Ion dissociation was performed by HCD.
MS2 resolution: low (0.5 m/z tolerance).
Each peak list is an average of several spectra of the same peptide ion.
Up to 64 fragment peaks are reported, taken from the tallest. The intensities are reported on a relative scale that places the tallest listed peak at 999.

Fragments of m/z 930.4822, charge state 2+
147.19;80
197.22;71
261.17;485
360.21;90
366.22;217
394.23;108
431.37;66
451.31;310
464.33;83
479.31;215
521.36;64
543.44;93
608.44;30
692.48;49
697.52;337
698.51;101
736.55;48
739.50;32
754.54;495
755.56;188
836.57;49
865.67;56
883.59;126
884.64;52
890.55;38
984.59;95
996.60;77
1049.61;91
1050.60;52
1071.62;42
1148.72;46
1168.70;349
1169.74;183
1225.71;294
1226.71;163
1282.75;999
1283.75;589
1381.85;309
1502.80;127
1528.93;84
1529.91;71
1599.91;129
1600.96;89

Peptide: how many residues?
It has 19 residues.

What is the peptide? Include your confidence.
IM(+15.99)AFVGGPSTEGPGPIVSK (confidence 0.99)

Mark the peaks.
{"1282.75": "y(14)", "1283.75": "y(14)+i", "754.54": "y(8)", "261.17": "b(2)", "1168.70": "y(12)", "697.52": "y(7)", "451.31": "a(4)", "1381.85": "y(15)", "1225.71": "y(13)", "479.31": "b(4)", "755.56": "y(8)+i", "1169.74": "y(12)+i", "1226.71": "y(13)+i", "1599.91": "y(17)", "883.59": "y(9)", "698.51": "y(7)+i", "984.59": "y(10)", "543.44": "y(5)", "1600.96": "y(17)+i", "1528.93": "y(16)", "147.19": "y(1)", "1529.91": "y(16)+i", "884.64": "y(9)+i", "692.48": "b(7)", "736.55": "y(8)-H2O", "1071.62": "y(11)"}

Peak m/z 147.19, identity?
It is y(1) at m/z 147.19: the last residue (K), charge 1+.

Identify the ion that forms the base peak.
At m/z 1282.75 the ion is y(14), which denotes the last 14 residues (GGPSTEGPGPIVSK), charge 1+.

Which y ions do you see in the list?
y1, y5, y7, y8, y9, y10, y11, y12, y13, y14, y15, y16 and y17.

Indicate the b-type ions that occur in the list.
b2, b4 and b7.